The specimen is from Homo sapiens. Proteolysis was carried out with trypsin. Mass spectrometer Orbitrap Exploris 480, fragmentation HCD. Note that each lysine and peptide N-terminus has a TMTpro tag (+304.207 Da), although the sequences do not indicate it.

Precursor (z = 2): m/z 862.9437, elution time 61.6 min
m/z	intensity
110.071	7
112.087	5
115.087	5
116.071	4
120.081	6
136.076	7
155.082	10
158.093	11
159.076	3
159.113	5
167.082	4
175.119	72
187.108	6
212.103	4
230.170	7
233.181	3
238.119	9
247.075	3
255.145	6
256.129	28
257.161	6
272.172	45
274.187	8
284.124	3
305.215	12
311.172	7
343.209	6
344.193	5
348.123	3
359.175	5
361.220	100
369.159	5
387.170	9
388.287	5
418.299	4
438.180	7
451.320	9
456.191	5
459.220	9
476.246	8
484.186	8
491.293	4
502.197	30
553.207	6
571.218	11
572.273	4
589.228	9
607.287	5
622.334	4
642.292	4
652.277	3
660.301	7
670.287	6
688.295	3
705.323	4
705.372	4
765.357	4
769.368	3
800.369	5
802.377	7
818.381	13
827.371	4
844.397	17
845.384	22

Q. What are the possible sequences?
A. WMM[Oxidation]IPPYVDPR
Probability correct: 0.95

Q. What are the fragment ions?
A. {"y1": 175.119, "y2": 272.172, "b1": 491.293, "b2": 622.334, "b3": 769.368, "y1-17": 158.093, "y2-17": 255.145, "b3-64": 705.372, "int. PPYVD": 572.273, "Imm-R-17": 112.087, "Imm-Y": 136.076, "whole tag": 305.215}

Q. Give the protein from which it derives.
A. Protein PRRC2A (PRRC2A, P48634), residues 723 to 733.

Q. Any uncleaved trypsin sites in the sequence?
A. It has none.

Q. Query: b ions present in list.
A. b1, b2 and b3.